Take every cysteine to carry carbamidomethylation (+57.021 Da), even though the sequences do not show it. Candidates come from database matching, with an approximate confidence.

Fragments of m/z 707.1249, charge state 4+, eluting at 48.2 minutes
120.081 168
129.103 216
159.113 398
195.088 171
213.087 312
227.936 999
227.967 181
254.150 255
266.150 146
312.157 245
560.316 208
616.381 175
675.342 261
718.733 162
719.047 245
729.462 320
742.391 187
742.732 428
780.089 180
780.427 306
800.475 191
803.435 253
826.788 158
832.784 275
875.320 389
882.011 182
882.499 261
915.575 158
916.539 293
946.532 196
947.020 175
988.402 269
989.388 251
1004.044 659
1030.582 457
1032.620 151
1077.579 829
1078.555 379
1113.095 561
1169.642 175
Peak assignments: y4 560.316; y5 +D 675.342; y6 +K 803.435; y7 +I 916.539; y13++ 800.475; y14++ +Y 882.011; y15++ +E 946.532; y16++ +D 1004.044; y17++ +F 1077.579; y17+++ 718.733; y18++ +A 1113.095; y18+++ 742.391; y19++ +L 1169.642; y19+++ 780.089; y21+++ +GT 832.784; y1-H2O 129.103; b2-H2O 213.087; b3-H2O 312.157; imm F 120.081; y19+++ isotope 780.427
Plausible peptides: {"(ac)-TSVGTLAFDEYGRPFLIIKDQERK": 0.99}
Calculated mass: 2824.4759 Da
Mass error: -1.9 ppm
Explained intensity: 50%
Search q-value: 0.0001
Measured neutral mass: 2824.470 Da
Residues the ladder does not order: T1-V3, G4-T5, G12-I17, Q21-K24

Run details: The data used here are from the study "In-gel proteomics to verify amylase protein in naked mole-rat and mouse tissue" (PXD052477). The study covers Mus musculus and Heterocephalus glaber. Tissue homogenized in RIPA, SDS-PAGE, gel bands (22-65 kDa) excised, reduced, alkylated, trypsin digested, StageTip cleanup; nanoLC C18 on Orbitrap Exploris 480 with FAIMS (-40/-60 V), DDA top 12. Recorded for this sample: extract: in-gel tryptic digest. The peptides result from digestion with trypsin. Instrument and fragmentation method: Orbitrap Exploris 480, HCD.